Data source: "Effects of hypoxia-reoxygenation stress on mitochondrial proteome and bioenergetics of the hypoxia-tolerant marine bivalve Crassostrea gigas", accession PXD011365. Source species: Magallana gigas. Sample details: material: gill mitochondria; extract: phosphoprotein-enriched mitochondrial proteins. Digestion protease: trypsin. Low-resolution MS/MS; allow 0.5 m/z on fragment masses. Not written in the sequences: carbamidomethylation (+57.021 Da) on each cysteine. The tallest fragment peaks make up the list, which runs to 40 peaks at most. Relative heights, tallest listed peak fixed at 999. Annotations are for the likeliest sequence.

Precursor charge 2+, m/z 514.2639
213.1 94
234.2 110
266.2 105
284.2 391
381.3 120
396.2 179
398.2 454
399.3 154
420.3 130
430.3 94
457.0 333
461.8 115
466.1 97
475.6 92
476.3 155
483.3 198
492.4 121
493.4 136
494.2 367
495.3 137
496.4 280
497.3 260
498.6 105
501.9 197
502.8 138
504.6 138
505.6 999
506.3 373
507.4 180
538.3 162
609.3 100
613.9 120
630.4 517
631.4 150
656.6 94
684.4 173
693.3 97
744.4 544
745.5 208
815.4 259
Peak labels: 234.2 y2; 420.3 y3; 630.4 y5; 744.4 y6; 815.4 y7; 457.0 y8++; 213.1 b2; 284.2 b3; 398.2 b4; 266.2 b3-H2O; 381.3 b4-NH3; 494.2 b5-NH3; 483.3 a5; 505.6 precursor-H2O++; 399.3 b4 isotope; 495.3 b5-NH3 isotope; 631.4 y5 isotope; 745.5 y6 isotope
Interpretation: DPANIPWSK, probability 99%
PTMs: none
Monoisotopic mass: 1026.5134 Da
Precursor mass error: -0.2 ppm
Intensity explained: 61%
Order not shown by the fragments: I5-P6, S8-K9